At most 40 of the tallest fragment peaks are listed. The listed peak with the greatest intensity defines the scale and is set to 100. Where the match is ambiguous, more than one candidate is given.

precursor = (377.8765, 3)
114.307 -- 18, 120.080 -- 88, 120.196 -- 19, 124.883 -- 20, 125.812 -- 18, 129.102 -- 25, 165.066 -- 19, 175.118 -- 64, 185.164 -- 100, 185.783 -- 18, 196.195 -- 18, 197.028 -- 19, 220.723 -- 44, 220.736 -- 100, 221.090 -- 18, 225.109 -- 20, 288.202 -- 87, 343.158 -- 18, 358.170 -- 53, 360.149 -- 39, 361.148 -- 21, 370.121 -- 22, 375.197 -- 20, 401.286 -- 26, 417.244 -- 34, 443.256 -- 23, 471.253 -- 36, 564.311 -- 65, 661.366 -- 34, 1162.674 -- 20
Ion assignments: immonium F 120.08, y1 175.12, y2 288.20, int. NDI 343.16, b3 358.17, y3 417.24, a4 443.26, b4 471.25, y4 564.31, y5 661.37
Candidate: KNDIPFELR, near certain
PTMs: none
Elemental formula: C51H82N14O15
Calculated mass: 1130.6084 Da
Precursor error: -0.7 ppm
Matched intensity: 45%
Bond coverage: 6 of 8
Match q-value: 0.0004
Source protein: Glutathione S-transferase theta-1 (GSTT1, P30711)
Precursor neutral mass: 1130.608 Da
Order not fixed by the main ion series: K1-D3

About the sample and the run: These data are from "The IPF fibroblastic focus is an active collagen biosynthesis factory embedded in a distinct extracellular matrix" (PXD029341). Sample from Homo sapiens. Experimental condition: material: lung tissue, laser capture microdissected; clinical group: idiopathic pulmonary fibrosis. The protease here was trypsin. Instrument: Q Exactive HF; fragmentation: HCD.